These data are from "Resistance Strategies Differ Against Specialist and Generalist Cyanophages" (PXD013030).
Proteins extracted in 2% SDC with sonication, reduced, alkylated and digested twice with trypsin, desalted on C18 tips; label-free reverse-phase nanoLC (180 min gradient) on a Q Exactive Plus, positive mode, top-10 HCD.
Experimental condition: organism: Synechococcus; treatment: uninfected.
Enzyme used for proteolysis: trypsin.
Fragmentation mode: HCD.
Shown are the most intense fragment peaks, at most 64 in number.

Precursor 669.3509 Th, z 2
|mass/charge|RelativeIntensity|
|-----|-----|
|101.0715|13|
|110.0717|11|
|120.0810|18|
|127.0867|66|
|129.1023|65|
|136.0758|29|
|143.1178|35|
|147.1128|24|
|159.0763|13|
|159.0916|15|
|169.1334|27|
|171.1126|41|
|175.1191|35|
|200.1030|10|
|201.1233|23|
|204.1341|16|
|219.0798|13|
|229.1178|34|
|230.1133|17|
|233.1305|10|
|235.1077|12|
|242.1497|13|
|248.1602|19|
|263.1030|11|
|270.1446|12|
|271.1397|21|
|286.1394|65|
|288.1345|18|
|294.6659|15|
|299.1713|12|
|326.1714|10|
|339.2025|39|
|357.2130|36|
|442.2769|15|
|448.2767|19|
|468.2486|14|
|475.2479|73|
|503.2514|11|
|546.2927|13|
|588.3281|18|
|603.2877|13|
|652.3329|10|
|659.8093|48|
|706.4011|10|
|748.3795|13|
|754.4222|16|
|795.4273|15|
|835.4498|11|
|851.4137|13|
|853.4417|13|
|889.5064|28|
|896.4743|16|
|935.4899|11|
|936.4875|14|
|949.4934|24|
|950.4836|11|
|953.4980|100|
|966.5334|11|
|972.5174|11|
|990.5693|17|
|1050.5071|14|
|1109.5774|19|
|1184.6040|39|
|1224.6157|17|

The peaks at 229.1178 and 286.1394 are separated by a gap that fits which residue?
With a residue mass of 57.0215, glycine (G) matches the gap of 57.0216.

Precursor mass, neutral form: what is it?
That works out to 1336.687 Da: (m/z − 1.00728) × 2.

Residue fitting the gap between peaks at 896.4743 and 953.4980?
The residue matching the gap of 57.0237 is glycine (G), residue mass 57.0215.

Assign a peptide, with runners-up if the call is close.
{"IDGVGTM[+15.9949]SLSITK": "very high"}

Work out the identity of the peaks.
129.10 → y1-H2O
147.11 → y1
201.12 → a2
229.12 → b2
248.16 → y2
286.14 → b3
448.28 → y4
468.25 → y9-H2O(2+)
546.29 → y11-H2O(2+)
795.43 → y7
896.47 → y8
935.49 → y9-H2O
953.50 → y9
1109.58 → y11
1224.62 → y12